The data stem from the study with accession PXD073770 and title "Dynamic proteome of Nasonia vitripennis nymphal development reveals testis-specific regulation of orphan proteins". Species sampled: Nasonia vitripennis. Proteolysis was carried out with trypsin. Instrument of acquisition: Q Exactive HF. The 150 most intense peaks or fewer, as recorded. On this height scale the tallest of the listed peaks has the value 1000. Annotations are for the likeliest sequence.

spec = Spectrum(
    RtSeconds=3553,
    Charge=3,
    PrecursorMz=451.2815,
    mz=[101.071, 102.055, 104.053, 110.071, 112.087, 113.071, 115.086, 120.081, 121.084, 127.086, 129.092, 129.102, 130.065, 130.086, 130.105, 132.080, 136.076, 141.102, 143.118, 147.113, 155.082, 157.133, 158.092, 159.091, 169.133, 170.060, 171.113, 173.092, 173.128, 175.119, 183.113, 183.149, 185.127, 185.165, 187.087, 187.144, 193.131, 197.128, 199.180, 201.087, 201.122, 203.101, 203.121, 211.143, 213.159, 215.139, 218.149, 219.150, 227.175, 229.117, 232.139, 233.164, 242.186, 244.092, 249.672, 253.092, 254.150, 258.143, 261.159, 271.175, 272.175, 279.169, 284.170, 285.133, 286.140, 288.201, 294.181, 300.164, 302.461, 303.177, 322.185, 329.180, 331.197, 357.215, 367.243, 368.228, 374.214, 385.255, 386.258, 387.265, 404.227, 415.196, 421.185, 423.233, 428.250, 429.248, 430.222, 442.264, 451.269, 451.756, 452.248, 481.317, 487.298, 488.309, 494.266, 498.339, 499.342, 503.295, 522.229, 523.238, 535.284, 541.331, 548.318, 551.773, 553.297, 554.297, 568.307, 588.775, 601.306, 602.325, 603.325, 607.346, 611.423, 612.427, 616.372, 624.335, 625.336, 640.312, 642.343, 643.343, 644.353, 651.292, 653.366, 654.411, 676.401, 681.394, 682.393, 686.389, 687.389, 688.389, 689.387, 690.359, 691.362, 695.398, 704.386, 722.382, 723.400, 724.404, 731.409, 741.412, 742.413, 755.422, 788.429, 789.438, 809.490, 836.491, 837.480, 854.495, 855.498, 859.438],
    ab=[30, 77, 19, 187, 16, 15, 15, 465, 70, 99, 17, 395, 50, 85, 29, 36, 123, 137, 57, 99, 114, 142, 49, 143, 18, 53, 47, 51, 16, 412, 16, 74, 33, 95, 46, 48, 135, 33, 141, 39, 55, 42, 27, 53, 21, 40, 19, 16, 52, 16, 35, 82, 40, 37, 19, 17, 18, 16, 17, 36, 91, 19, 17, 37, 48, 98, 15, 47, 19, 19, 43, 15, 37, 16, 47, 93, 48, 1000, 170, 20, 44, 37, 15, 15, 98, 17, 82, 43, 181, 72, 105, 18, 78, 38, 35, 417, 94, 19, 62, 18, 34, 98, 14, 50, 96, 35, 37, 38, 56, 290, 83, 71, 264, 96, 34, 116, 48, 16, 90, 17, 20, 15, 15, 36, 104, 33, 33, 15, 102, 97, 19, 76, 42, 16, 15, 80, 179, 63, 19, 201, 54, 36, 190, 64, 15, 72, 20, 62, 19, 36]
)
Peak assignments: 102.055 [a1]; 112.087 [imm R-NH3]; 158.092 [y1-NH3]; 173.092 [a2]; 175.119 [y1]; 193.131 [y3²⁺]; 201.087 [b2]; 249.672 [y4²⁺]; 271.175 [y2-NH3]; 288.201 [y2]; 329.180 [int(KEA)]; 367.243 [y3-H2O]; 368.228 [y3-NH3]; 385.255 [y3]; 386.258 [y3+i]; 387.265 [y3+2i]; 428.250 [int(KEAV)]; 442.264 [b4]; 481.317 [y4-NH3]; 498.339 [y4]; 499.342 [y4+i]; 553.297 [b5-H2O]; 554.297 [b5-H2O+i]; 611.423 [y5]; 612.427 [y5+i]; 624.335 [b6-H2O]; 625.336 [b6-H2O+i]; 642.343 [b6]; 643.343 [b6+i]; 723.400 [b7-H2O]; 724.404 [b7-H2O+i]; 741.412 [b7]; 742.413 [b7+i]; 836.491 [b8-H2O]; 854.495 [b8]; 855.498 [b8+i]
Top hit: EALKEAVILPLR
Certainty: near certain
Also possible: none
Monoisotopic mass: 1350.8235 Da
Precursor error: -0.6 ppm
Probably mixed in: LGDLVWAK, charge 2, m/z 451.26; its peaks: 147.113 [y1]; 171.113 [b2]; 218.149 [y2]; 286.140 [b3]; 404.227 [y3]; 503.295 [y4]; 731.409 [y6]; 788.429 [y7]